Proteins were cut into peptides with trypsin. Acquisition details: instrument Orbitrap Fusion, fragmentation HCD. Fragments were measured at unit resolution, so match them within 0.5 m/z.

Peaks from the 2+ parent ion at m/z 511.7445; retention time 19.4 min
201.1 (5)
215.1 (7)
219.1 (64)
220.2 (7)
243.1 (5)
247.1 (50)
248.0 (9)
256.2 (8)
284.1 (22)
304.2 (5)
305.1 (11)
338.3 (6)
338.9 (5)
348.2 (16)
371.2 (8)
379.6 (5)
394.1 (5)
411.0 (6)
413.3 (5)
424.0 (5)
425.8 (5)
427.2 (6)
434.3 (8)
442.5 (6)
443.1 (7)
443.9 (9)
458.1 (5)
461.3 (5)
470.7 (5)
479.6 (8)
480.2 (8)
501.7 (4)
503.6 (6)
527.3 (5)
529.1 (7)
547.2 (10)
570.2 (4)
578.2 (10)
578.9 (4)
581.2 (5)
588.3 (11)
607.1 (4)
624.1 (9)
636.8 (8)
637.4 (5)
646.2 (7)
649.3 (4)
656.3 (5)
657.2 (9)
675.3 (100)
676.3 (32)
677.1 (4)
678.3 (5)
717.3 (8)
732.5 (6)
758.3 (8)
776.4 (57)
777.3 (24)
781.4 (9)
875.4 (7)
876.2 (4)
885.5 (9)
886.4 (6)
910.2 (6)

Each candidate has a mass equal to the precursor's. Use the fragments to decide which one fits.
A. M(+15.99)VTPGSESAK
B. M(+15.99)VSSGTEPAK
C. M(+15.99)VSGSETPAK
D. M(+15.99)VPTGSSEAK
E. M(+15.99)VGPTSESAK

(A)

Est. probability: 0.99
Peaks accounted for:
- 675.3: y7
- 219.1: a2
- 776.4: y8
- 247.1: b2
- 676.3: y7 13C
- 777.3: y8 13C
- 348.2: b3
- 305.1: y3
- 578.2: y6
- 657.2: y7-H2O
- 434.3: y4
- 758.3: y8-H2O
- 875.4: y9
- 427.2: b4-H2O